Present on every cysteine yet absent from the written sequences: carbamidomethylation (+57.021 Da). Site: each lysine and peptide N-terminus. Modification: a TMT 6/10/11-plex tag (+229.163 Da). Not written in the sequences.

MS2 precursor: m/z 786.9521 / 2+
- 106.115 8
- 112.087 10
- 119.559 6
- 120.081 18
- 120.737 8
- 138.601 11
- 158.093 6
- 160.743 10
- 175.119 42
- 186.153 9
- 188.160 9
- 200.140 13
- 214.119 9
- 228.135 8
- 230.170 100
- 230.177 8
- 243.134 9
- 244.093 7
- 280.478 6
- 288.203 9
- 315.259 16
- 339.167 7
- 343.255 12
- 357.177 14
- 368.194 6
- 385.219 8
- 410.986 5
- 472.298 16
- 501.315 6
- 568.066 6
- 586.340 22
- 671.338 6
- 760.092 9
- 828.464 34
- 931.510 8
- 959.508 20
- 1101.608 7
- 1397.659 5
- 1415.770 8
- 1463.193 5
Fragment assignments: 112.087 (imm R-NH3), 158.093 (y1-NH3), 175.119 (y1), 230.170 (intact tag), 288.203 (y2), 315.259 (a1), 339.167 (internal ENI-H2O), 343.255 (b1), 357.177 (internal ENI), 385.219 (y3-NH3), 472.298 (b2), 501.315 (y4), 586.340 (b3), 828.464 (b5), 931.510 (a6), 959.508 (b6), 1101.608 (y9)
Match: IENIEMLVNLR
Conf.: very strong
Competing matches: none
Mods: only the fixed ones
Calculated mass: 1571.8908 Da
Intensity explained: 64%
Cleavages seen: 8 of 10
Protein match: Dynein axonemal assembly factor 1 homolog (sds22, Q9U3W5)
Residues: 164-174

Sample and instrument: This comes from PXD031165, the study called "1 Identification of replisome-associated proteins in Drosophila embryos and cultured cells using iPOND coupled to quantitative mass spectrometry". The sample analysed here came from Drosophila melanogaster. Recorded for this sample: material: whole embryos; time: 3-5 h after egg laying (post-MZT); extract: iPOND streptavidin pull-down of EdU-labelled nascent chromatin; multiplexed conditions: EdU pulse and thymidine chase replicates. Protease used: trypsin. Method used for fragmentation: HCD.